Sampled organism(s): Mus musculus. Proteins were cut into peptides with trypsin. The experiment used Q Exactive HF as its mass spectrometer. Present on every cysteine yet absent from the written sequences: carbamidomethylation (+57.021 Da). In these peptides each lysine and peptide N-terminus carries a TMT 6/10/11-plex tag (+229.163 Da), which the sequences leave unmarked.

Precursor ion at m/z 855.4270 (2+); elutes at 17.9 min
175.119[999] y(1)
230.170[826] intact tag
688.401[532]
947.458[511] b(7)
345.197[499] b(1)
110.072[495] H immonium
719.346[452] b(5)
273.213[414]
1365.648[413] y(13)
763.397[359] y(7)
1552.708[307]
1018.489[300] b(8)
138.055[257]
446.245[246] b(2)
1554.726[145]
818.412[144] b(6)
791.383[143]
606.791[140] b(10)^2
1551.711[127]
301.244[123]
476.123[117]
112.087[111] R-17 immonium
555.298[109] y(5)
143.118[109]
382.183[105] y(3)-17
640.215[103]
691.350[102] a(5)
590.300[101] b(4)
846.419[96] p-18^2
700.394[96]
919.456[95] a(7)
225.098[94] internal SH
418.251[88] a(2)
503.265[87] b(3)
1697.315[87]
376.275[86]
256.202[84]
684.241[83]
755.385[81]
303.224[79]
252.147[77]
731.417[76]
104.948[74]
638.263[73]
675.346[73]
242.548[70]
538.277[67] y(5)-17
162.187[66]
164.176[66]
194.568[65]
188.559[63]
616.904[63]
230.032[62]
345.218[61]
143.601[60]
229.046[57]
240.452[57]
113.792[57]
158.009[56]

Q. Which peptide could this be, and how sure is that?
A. DTGSEVEAHGVSHR - confident